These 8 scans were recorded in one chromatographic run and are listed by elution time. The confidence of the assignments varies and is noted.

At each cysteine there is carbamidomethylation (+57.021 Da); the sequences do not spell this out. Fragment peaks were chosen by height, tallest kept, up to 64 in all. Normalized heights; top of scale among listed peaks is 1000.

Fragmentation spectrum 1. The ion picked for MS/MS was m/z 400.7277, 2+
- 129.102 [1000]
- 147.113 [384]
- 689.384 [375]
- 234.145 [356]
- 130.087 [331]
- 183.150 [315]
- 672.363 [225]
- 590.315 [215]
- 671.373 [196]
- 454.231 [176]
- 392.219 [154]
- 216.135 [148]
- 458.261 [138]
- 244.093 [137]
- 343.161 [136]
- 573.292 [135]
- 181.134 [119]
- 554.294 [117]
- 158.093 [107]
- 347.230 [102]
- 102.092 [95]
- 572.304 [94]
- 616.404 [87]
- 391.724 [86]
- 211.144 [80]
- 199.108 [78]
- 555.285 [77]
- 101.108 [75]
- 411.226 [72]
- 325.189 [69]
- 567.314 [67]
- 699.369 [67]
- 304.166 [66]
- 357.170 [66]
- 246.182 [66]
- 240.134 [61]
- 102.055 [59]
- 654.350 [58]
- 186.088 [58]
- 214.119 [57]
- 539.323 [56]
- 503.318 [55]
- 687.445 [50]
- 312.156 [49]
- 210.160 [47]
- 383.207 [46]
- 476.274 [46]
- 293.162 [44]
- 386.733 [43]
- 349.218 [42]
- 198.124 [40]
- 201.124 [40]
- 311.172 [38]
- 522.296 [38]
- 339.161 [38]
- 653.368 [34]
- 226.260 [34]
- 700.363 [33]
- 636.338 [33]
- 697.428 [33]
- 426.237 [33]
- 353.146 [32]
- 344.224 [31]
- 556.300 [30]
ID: no confident match
Measured neutral mass: 799.441 Da

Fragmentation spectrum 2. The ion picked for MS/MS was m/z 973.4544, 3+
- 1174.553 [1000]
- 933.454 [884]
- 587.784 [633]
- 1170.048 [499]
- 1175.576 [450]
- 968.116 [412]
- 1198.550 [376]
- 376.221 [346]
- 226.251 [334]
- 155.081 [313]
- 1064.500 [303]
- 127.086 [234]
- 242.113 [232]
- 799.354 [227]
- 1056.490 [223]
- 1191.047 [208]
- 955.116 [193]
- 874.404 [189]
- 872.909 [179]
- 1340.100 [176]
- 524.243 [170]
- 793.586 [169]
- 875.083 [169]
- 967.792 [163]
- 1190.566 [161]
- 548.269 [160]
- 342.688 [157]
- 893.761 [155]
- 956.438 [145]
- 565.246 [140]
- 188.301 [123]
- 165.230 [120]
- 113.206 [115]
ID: GPSGPQGP[Oxidation]GGPP[Oxidation]GPKGNSGEP[Oxidation]GAP[Oxidation]GSKGDTGAK, less likely
Measured neutral mass: 2917.341 Da
Marked peaks:
376.221 y4
548.269 y6
933.454 y10
1174.553 y13
587.784 y13^2+
155.081 b2
242.113 b3
524.243 b6
872.909 b20^2+
127.086 a2
967.792 precursor-NH3^3+

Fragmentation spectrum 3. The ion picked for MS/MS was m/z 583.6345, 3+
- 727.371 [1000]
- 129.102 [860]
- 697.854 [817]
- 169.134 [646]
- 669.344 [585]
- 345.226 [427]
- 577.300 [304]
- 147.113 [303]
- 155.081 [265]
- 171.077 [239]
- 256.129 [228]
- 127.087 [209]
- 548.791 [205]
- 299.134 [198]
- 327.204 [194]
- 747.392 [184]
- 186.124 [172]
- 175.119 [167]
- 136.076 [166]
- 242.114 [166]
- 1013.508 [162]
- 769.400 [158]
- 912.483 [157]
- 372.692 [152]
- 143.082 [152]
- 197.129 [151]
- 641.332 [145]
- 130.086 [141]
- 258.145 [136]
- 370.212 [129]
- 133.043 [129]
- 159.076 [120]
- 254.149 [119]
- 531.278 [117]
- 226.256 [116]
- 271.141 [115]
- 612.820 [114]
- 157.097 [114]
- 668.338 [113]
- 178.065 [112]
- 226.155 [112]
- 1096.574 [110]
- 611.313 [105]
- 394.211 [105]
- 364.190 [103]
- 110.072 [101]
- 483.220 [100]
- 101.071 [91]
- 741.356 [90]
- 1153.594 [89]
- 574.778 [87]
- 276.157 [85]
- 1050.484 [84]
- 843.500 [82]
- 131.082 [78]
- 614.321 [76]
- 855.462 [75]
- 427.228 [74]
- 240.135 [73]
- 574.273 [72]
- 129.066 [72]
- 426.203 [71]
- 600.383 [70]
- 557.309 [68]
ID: TGPVGP[Oxidation]AGP[Oxidation]AGKP[Oxidation]GPDGLR, more likely than not
Measured neutral mass: 1747.882 Da
Marked peaks:
175.119 y1
345.226 y3
557.309 y5
614.321 y6
727.371 y7
364.190 y7^2+
855.462 y8
912.483 y9
1096.574 y11
548.791 y11^2+
1153.594 y12
577.300 y12^2+
612.820 y13^2+
669.344 y14^2+
697.854 y15^2+
747.392 y16^2+
159.076 b2
256.129 b3
394.211 b5-H2O
131.082 a2
101.071 int(AG-CO)
127.087 int(GP-CO)
129.066 int(AG)
129.102 int(VG-CO)
143.082 int(GP[Oxidation]-CO)
155.081 int(GP)
157.097 int(VG)
169.134 int(PV-CO)
171.077 int(GP[Oxidation])
186.124 int(GK)
197.129 int(PV)
242.114 int(GP[Oxidation]A)
254.149 int(GPV)
299.134 int(GP[Oxidation]AG)
483.220 int(P[Oxidation]AGP[Oxidation]AG)

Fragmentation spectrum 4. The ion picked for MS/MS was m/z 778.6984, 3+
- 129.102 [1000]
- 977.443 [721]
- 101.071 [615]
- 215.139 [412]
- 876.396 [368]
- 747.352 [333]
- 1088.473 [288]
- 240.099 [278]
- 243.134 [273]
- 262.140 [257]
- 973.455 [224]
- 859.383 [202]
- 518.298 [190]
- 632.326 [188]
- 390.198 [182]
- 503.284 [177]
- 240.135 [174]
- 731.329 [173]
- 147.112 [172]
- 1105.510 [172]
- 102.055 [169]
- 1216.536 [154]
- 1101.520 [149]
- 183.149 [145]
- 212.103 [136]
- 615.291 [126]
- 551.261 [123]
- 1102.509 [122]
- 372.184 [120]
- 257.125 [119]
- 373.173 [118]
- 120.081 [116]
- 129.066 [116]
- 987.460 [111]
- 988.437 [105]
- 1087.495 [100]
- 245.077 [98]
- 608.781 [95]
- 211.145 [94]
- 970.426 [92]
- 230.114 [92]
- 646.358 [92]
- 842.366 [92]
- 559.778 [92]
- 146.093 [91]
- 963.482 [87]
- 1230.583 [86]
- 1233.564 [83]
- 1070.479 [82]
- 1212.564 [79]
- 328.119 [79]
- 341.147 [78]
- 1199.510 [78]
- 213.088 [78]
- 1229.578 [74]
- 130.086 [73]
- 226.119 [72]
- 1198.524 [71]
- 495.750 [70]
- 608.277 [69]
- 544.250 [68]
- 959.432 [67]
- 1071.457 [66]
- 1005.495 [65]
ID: IEKFQS[Dehydrated]EEQQQTEDELQDK, less likely / IEKFQSE[Dehydrated]EQQQTEDELQDK, less likely / IEKFQSEE[Dehydrated]QQQTEDELQDK, less likely
The site of the modification is ambiguous.
Measured neutral mass: 2333.073 Da
Marked peaks for the leading candidate:
147.112 y1
262.140 y2
390.198 y3
503.284 y4
632.326 y5
747.352 y6
876.396 y7
977.443 y8
1105.510 y9
1233.564 y10
243.134 b2
518.298 b4
646.358 b5
973.455 b8
1101.520 b9
551.261 b9^2+
1229.578 b10
615.291 b10^2+
129.102 y1-H2O
130.086 y1-NH3
372.184 y3-H2O
373.173 y3-NH3
959.432 y8-H2O
1087.495 y9-H2O
1088.473 y9-NH3
544.250 y9-H2O^2+
1216.536 y10-NH3
608.277 y10-H2O^2+
1212.564 b10-NH3
215.139 a2
212.103 int(QT-H2O)
230.114 int(QT)
245.077 int(ED)
257.125 int(QQ)
101.071 Q immonium
102.055 E immonium
120.081 F immonium
608.781 y10-H2O^2+ isotope
1230.583 b10 isotope

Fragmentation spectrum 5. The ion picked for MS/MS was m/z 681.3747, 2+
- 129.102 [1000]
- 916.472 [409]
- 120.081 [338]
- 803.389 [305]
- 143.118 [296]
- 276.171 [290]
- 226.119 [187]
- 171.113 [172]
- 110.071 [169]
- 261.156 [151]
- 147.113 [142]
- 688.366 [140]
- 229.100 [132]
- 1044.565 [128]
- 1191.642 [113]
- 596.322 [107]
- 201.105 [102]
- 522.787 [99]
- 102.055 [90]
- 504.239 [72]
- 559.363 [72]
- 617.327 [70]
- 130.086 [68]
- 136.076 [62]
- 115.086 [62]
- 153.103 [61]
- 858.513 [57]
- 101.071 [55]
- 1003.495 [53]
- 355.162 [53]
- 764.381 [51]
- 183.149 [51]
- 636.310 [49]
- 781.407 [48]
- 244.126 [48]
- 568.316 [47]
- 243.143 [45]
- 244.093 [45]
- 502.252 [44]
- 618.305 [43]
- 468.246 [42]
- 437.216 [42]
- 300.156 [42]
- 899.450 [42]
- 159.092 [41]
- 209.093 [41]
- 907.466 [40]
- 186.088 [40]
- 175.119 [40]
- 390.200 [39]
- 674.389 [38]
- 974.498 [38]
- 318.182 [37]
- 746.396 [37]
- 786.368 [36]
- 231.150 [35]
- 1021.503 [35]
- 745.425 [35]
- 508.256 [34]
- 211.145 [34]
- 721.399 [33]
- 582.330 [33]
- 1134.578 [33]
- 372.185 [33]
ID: AVFKIDALNENK, almost certain
Precursor mass error: -0.2 ppm; Explained intensity: 72%; Measured neutral mass: 1360.735 Da; Residues whose order the peaks leave open: A1-V2
Marked peaks:
147.113 y1
261.156 y2
390.200 y3
504.239 y4
617.327 y5
688.366 y6
803.389 y7
916.472 y8
1044.565 y9
522.787 y9^2+
1191.642 y10
596.322 y10^2+
171.113 b2
318.182 b3
559.363 b5
674.389 b6
745.425 b7
858.513 b8
129.102 y1-H2O
130.086 y1-NH3
243.143 y2-H2O
244.126 y2-NH3
372.185 y3-H2O
786.368 y7-NH3
899.450 y8-NH3
153.103 b2-H2O
143.118 a2
244.093 int(NE)
276.171 int(FK)
300.156 int(IDA)
102.055 E immonium
120.081 F immonium

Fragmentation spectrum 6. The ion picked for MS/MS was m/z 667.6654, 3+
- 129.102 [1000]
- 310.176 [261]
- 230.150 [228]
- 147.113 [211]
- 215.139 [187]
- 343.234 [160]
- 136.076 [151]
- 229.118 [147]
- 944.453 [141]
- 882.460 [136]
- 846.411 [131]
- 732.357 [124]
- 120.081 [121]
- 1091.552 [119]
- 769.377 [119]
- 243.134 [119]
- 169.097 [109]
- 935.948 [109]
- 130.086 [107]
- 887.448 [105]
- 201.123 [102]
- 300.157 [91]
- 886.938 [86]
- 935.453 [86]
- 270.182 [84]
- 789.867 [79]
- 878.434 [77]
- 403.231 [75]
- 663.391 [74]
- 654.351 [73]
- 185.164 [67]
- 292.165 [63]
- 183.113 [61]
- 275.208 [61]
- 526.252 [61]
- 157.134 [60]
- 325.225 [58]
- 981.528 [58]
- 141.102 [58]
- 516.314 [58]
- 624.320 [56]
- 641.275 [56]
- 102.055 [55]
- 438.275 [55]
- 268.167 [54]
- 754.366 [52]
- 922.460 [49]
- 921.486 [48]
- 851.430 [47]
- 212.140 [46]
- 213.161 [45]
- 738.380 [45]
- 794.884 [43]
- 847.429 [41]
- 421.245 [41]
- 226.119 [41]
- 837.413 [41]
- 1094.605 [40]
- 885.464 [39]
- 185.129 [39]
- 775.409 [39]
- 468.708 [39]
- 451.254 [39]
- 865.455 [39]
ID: IDALNENKVLVLDTDYK with a calcium ion in place of two protons (+37.947 Da); the site is not settled, highly likely
Measured neutral mass: 1999.974 Da
Marked peaks:
147.113 y1
310.176 y2
526.252 y4
641.275 y5
754.366 y6
794.884 y13^2+
851.430 y14^2+
886.938 y15^2+
944.453 y16^2+
229.118 b2
300.157 b3
468.708 b8^2+
624.320 b11^2+
738.380 b13^2+
846.411 b15^2+
129.102 y1-H2O
130.086 y1-NH3
292.165 y2-H2O
878.434 y15-NH3^2+
935.453 y16-H2O^2+
935.948 y16-NH3^2+
837.413 b15-H2O^2+
201.123 a2
136.076 Y immonium

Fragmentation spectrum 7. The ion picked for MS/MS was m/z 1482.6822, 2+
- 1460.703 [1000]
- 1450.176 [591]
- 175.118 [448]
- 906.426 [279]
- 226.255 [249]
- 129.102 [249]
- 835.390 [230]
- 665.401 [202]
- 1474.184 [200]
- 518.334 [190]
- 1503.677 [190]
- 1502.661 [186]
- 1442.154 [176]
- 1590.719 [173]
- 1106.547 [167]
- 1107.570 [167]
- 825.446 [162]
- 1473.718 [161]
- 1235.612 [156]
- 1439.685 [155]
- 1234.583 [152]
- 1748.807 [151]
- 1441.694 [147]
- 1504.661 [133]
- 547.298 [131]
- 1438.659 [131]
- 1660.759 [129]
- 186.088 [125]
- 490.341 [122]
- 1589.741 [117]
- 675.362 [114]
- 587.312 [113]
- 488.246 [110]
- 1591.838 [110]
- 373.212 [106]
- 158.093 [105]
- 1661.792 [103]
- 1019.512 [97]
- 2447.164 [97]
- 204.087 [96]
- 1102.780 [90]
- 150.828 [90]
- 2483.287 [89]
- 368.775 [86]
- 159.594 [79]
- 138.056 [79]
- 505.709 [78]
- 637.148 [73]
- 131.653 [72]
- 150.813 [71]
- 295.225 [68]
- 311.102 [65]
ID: KYLLFCM[Oxidation]ENSAEPEQSLACQCLVR via the M+2 peak, almost certain
Explained intensity: 44%; Measured neutral mass: 2963.350 Da (M+2 peak); Residues whose order the peaks leave open: K1-L4, C6-S10, P13-Q15, C21-V23
Marked peaks:
175.118 y1
547.298 y4
675.362 y5
835.390 y6
906.426 y7
1019.512 y8
1106.547 y9
1460.703 y12
1589.741 y13
1660.759 y14
518.334 b4
665.401 b5
1502.661 b12
158.093 y1-NH3
1438.659 b12-CH4SO
490.341 a4
1503.677 b12 isotope

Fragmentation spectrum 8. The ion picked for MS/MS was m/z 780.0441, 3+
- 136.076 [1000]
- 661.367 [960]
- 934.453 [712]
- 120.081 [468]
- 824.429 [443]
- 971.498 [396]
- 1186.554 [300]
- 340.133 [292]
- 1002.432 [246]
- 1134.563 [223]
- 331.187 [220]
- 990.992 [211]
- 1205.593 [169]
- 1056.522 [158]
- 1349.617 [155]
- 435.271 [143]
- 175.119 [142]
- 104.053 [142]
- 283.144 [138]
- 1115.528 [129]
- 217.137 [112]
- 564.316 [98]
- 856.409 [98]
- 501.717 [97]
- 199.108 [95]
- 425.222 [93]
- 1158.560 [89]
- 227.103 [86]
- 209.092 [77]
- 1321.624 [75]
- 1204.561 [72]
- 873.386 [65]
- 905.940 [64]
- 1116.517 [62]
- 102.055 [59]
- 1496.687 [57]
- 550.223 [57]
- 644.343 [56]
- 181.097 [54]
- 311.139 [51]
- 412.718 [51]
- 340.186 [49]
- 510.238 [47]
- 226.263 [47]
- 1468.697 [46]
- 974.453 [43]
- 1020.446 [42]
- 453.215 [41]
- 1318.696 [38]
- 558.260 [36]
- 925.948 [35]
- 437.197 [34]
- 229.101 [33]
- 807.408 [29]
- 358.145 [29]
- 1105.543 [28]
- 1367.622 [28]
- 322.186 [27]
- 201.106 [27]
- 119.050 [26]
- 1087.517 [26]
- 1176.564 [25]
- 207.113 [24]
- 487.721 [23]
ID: EPMIGVNQELAYFYPELFR + a sodium ion in place of a proton (+21.982 Da) (site open), highly likely
Measured neutral mass: 2337.110 Da
Marked peaks:
175.119 y1
322.186 y2
435.271 y3
564.316 y4
661.367 y5
331.187 y5^2+
824.429 y6
412.718 y6^2+
971.498 y7
1134.563 y8
1205.593 y9
1318.696 y10
856.409 y13^2+
905.940 y14^2+
934.453 y15^2+
990.992 y16^2+
1056.522 y17^2+
227.103 b2
358.145 b3
1020.446 b9
1204.561 b11
1367.622 b12
644.343 y5-NH3
807.408 y6-NH3
925.948 y15-NH3^2+
209.092 b2-H2O
340.133 b3-H2O
453.215 b4-H2O
510.238 b5-H2O
1002.432 b9-H2O
1115.528 b10-H2O
1186.554 b11-H2O
1349.617 b12-H2O
1496.687 b13-H2O
102.055 a1
199.108 a2
1176.564 a11
201.106 int(PM-CO)
229.101 int(PM)
283.144 int(YF-CO)
311.139 int(YF)
340.186 int(PEL)
104.053 M immonium
120.081 F immonium
136.076 Y immonium

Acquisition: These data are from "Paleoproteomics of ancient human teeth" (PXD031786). Species: Homo sapiens. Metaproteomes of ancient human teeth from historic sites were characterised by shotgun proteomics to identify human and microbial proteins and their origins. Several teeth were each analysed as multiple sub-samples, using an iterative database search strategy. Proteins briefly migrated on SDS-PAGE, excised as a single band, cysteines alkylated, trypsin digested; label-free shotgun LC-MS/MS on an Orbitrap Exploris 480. Sample details: material: ancient tooth. Protein digestion was performed with trypsin. Spectrometer: Orbitrap Exploris 480.